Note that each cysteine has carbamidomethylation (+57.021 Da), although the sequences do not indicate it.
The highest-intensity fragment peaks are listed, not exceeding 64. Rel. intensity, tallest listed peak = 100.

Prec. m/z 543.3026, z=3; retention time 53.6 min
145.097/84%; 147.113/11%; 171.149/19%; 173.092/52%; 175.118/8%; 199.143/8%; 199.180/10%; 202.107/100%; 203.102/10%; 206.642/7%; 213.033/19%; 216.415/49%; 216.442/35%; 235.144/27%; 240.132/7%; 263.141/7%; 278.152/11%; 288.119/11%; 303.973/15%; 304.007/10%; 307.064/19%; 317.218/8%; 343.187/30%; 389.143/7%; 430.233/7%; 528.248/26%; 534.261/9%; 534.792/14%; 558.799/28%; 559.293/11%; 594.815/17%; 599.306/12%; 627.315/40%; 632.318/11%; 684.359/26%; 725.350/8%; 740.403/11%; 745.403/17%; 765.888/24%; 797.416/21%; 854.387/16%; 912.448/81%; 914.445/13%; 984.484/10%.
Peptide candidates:
  VVEIAPAAHLDSHLR [fairly high, 90%]
Modified residues: none; Molecular formula: C72H118N22O21; Theoretical neutral mass: 1626.8842 Da; Error: +1.1 ppm; Explained intensity: 13%; Bonds covered: 5 of 14; Protein: Pyruvate carboxylase (pcxb, F1QYZ6); Protein positions: 276-290; Species: Danio rerio; Precursor neutral mass: 1626.886 Da; Order taken from the database: E3-H9, S12-L14
Matched peaks: {"171.149": "a2", "175.118": "y1", "199.143": "b2", "430.233": "y7-H2O++", "558.799": "b11++", "627.315": "y5", "740.403": "y6"}
Another precursor seems to contribute: TADGIVSYMK (2+), giving y1 147.113, b2 173.092, y2 278.152, b3 288.119, y4 528.248, y7 797.416, y8 912.448

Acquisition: The material is from Danio rerio. Sample details: material: photoreceptor outer segments (retina); genotype: bbs1 knockout; time: adult, 5 months; extract: sucrose gradient enriched outer segments. The sample was digested using trypsin. Fragmentation: HCD; instrument: Q Exactive HF.